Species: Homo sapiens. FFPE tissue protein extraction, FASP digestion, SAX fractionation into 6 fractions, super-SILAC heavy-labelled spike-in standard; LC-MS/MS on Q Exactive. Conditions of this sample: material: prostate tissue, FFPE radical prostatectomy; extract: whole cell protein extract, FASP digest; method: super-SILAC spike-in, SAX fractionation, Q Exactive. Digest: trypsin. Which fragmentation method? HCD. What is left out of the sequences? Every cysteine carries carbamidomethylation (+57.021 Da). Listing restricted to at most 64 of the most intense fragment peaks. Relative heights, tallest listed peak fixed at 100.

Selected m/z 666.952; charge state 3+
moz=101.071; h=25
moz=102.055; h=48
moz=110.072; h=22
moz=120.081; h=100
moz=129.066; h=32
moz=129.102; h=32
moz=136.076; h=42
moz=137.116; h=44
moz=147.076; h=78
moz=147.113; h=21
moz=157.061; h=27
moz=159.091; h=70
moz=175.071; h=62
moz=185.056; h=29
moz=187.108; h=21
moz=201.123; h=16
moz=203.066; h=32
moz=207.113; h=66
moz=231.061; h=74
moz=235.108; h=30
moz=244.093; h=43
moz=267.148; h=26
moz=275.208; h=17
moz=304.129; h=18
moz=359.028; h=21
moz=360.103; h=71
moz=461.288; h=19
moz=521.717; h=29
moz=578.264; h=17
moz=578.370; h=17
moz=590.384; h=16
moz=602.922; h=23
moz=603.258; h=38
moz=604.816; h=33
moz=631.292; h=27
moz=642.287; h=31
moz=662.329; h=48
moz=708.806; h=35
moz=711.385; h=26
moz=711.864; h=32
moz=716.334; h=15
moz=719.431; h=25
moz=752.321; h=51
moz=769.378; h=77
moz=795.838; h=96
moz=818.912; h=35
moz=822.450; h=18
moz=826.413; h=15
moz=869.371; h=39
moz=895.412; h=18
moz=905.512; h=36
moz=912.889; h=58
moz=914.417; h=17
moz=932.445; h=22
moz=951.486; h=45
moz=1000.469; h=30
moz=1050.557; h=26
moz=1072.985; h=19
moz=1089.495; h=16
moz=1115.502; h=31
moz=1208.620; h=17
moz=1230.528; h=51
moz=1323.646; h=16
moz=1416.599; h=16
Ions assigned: 147.113 y1, 275.208 y2, 461.288 y3, 711.385 y5, 826.413 y6, 1000.469 y8, 1115.502 y9, 1230.528 y10, 1416.599 y11, 708.806 y11++, 752.321 y12++, 795.838 y13++, 869.371 y14++, 912.889 y15++, 175.071 b2, 129.102 y1-H2O, 157.061 b2-H2O, 244.093 b3-H2O, 147.076 a2, 185.056 internal DS-H2O, 203.066 internal DS, 207.113 internal SF-CO, 231.061 internal DD, 235.108 internal SF, 120.081 imm F, 136.076 imm Y, 159.091 imm W
Possible sequences:
* SSSFSSWDDSSDSYWKK	99%
PTMs: none | Formula: C88H119N21O33 | Monoisotopic mass: 1997.8279 Da | Explained intensity: 53% | Stretches of unproven order: S13-Y14